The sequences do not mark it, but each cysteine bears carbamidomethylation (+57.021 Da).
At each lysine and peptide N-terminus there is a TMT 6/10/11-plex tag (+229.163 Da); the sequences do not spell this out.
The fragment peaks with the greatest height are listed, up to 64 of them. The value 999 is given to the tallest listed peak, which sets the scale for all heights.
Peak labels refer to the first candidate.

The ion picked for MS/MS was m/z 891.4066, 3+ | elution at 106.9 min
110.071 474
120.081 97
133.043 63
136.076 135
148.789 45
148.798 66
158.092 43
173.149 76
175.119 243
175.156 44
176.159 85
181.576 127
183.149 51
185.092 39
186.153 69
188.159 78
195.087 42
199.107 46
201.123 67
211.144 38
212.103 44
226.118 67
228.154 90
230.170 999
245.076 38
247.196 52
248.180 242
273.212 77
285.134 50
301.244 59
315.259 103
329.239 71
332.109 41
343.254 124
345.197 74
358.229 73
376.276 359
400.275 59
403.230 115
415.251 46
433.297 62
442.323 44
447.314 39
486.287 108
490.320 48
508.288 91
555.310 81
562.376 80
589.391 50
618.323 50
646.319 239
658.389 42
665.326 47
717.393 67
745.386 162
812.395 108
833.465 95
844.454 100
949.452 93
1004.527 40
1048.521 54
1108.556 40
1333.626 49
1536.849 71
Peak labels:
ion	m/z
whole tag	230.170
H immonium	110.071
y(1)	175.119
b(4)	646.319
b(5)	745.386
y(3)	403.230
b(3)	486.287
y(6)	812.395
b(6)	844.454
F immonium	120.081
y(7)	949.452
b(1)	358.229
a(5)	717.393
C(cam) immonium	133.043
y(8)	1048.521
a(4)	618.323
b(11)	1333.626
y(5)	665.326
b(2)	415.251
y(1)-NH3	158.092
int(SED)	332.109
Assignment: QGACVVTGSEDMCVHFFDVER 0.99
Formula: C110[13C]4H175N30[15N]O37S3 | Calculated monoisotopic mass: 2671.2032 Da | Share of listed intensity explained: 50% | Protein's organism: Mus musculus

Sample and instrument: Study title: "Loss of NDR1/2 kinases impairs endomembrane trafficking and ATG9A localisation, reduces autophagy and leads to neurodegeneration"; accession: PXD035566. Material from Mus musculus was analysed. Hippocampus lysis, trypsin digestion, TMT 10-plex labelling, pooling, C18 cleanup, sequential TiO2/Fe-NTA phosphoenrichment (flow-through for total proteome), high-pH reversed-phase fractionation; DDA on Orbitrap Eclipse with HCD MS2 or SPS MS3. Experimental condition: strain: C57BL/6J background; material: hippocampus; time: postnatal day 20; extract: total proteome (phospho-enrichment flow-through), high-pH reversed-phase fraction; tmt mix: 5 control and 5 Ndr1/2 double knockout hippocampi; fraction: high-pH fraction 4. Enzyme used for proteolysis: trypsin. How were the spectra acquired? On Orbitrap Eclipse, using HCD.